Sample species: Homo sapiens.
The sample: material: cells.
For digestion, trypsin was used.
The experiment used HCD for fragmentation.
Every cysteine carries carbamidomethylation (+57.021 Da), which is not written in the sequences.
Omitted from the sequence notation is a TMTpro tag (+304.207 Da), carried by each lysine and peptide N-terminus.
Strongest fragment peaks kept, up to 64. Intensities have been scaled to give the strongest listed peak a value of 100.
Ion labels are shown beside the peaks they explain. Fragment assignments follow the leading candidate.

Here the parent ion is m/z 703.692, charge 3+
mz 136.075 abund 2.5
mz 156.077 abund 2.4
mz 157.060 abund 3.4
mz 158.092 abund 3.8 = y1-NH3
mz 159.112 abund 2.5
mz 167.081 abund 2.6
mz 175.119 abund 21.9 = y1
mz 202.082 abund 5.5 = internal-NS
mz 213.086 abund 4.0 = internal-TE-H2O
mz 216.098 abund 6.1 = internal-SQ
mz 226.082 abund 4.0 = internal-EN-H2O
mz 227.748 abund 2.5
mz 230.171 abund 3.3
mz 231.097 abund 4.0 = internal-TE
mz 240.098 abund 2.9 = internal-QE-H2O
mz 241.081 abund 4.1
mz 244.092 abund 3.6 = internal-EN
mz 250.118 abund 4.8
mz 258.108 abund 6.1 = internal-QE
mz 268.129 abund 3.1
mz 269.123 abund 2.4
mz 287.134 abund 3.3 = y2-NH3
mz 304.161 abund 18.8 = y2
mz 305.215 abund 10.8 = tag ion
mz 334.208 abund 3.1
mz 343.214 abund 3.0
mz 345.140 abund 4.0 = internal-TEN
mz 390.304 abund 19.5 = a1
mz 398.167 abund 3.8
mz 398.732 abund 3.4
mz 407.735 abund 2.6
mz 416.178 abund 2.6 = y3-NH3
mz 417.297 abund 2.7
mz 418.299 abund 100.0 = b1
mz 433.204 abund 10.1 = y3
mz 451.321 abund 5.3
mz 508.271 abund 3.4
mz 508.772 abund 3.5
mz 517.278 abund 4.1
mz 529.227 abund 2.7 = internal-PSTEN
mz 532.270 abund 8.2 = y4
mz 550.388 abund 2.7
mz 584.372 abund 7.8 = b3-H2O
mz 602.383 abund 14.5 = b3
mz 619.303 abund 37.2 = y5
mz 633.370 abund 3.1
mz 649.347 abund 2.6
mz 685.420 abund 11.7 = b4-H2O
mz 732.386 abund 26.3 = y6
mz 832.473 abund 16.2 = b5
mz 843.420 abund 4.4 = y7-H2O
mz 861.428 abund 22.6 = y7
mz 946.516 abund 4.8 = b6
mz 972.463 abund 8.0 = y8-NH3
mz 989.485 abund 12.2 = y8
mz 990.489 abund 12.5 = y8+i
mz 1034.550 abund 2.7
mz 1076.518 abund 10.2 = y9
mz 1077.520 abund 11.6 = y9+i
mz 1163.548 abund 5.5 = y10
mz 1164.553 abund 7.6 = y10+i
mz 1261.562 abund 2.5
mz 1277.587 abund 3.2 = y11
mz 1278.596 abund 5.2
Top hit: IPSTENSSQEISVEER
Assignment confidence: 0.99
PTMs: only the fixed ones
Monoisotopic mass: 2108.0558 Da
Cleavages seen: 13 of 15
Protein match: Msx2-interacting protein (SPEN, Q96T58)
Protein positions: 2405-2420
Organism: Homo sapiens
Order taken from the database: P2-S3, T4-E5